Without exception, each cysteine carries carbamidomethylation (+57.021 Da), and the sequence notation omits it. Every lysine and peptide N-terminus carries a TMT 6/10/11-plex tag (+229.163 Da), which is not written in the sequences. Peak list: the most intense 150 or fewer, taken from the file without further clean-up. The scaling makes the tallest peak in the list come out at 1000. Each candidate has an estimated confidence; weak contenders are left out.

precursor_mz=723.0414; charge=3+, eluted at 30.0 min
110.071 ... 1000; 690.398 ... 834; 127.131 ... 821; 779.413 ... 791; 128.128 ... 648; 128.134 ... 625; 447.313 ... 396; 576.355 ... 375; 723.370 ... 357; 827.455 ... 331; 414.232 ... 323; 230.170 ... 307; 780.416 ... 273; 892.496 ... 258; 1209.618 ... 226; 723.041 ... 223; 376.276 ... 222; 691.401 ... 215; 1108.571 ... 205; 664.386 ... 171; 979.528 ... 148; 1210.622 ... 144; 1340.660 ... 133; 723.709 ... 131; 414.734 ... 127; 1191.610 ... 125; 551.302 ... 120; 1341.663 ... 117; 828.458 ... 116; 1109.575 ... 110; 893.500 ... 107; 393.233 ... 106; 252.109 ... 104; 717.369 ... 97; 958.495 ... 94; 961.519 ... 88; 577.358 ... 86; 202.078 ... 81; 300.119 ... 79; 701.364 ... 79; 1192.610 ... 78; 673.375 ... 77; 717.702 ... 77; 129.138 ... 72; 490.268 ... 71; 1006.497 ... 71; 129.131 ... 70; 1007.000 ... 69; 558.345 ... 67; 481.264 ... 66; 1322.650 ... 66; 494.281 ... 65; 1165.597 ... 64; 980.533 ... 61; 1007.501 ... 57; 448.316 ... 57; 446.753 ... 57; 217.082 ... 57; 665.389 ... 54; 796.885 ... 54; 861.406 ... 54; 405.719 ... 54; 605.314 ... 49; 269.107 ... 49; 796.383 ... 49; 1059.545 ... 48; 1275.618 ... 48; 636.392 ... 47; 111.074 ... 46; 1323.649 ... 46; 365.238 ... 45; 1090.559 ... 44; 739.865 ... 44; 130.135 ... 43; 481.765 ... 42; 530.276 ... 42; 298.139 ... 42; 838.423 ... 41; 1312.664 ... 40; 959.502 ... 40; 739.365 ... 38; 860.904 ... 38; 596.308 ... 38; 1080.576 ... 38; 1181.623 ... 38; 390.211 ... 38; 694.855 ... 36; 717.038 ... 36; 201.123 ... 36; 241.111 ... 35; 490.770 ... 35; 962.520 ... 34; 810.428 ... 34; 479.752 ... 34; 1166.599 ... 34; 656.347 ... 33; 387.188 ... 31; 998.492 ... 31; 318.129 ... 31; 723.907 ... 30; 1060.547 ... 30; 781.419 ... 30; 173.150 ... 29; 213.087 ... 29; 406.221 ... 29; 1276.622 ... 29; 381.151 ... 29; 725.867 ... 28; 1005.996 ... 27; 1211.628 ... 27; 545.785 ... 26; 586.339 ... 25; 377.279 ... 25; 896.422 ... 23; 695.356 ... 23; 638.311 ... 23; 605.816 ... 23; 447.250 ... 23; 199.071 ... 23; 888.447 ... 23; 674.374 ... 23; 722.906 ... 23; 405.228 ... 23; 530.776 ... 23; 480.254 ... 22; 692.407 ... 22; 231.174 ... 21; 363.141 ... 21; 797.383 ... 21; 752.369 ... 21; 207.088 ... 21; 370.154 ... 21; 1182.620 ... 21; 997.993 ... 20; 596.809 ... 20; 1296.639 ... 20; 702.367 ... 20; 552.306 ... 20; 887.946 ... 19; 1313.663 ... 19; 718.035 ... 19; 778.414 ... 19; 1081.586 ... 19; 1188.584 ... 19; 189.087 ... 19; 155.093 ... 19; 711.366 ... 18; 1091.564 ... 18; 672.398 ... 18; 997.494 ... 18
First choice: YTGIDISETMHNEAK (confidence 99%)
Modifications: only the fixed ones
Formula: C88[13C]8H153N21[15N]2O31S
Calculated mass: 2166.1033 Da
Precursor mass error: -0.4 ppm
Intensity explained: 90%
Bonds covered: 14 of 14
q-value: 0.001
Protein: Class I SAM-dependent methyltransferase (EU348_08905, A0A411DLR3)
Measured neutral mass: 2166.102 Da
Peak assignments:
- y1, 376.28
- y2, 447.31
- y3, 576.36
- y4, 690.40
- y5, 827.46
- y5^2, 414.23
- y6, 958.50
- y6^2, 479.75
- y7, 1059.55
- y7^2, 530.28
- y8, 1188.58
- y9, 1275.62
- y9^2, 638.31
- y10^2, 694.86
- y11^2, 752.37
- y14^2, 887.95
- b1, 393.23
- b2, 494.28
- b3, 551.30
- b4, 664.39
- b5, 779.41
- b6, 892.50
- b7, 979.53
- b8, 1108.57
- b9, 1209.62
- b10, 1340.66
- b11^2, 739.37
- b12^2, 796.38
- b13^2, 860.90
- b14^2, 896.42
- y3-H2O, 558.35
- y4-NH3, 673.38
- y5-NH3, 810.43
- y5-H2O^2, 405.23
- y5-NH3^2, 405.72
- b7-H2O, 961.52
- b8-H2O, 1090.56
- b9-H2O, 1191.61
- b10-H2O, 1322.65
- a1, 365.24
- a4, 636.39
- a8, 1080.58
- a9, 1181.62
- a10, 1312.66
- parent-H2O^3, 717.04
- parent-NH3^3, 717.37
- parent^3, 723.04
- SE-CO internal, 189.09
- SE-H2O internal, 199.07
- IS internal, 201.12
- SE internal, 217.08
- MH-CO internal, 241.11
- HN internal, 252.11
- MH internal, 269.11
- SET-H2O internal, 300.12
- SET internal, 318.13
- HNE-H2O internal, 363.14
- TMH internal, 370.15
- HNE internal, 381.15
- TGID internal, 387.19
- immonium H, 110.07
- intact tag, 230.17
- reporter ion, 127.13
- reporter ion, 128.13
- reporter ion, 128.13
- reporter ion, 129.13
- reporter ion, 129.14
- reporter ion, 130.14
- immonium H+i, 111.07
- intact tag+i, 231.17
- y1+i, 377.28
- y5-NH3^2+i, 406.22
- y5^2+i, 414.73
- y2+i, 448.32
- y6^2+i, 480.25
- y7^2+i, 530.78
- b3+i, 552.31
- y3+i, 577.36
- b4+i, 665.39
- y4-NH3+i, 674.37
- y4+i, 691.40
- y4+2i, 692.41
- y10^2+i, 695.36
- parent-NH3^3+i, 717.70
- parent-NH3^3+2i, 718.04
- parent^3+i, 723.37
- parent^3+2i, 723.71
- b11^2+i, 739.87
- b5+i, 780.42
- b5+2i, 781.42
- b12^2+i, 796.89
- b12^2+2i, 797.38
- y5+i, 828.46
- b13^2+i, 861.41
- y14^2+i, 888.45
- b6+i, 893.50
- y6+i, 959.50
- b7-H2O+i, 962.52
- b7+i, 980.53
- y7+i, 1060.55
- a8+i, 1081.59
- b8-H2O+i, 1091.56
- b8+i, 1109.58
- a9+i, 1182.62
- b9-H2O+i, 1192.61
- b9+i, 1210.62
- b9+2i, 1211.63
- y9+i, 1276.62
- a10+i, 1313.66
- b10-H2O+i, 1323.65
- b10+i, 1341.66

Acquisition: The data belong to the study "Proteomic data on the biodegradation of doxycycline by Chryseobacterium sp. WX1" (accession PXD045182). Taxon: Chryseobacterium sp. P567. Sample conditions: strain: WX1; material: cells; time: 24 h; medium: doxycycline degradation medium. Proteins were digested with trypsin. The measurements used Orbitrap Exploris 480 as the mass spectrometer and HCD for fragmentation.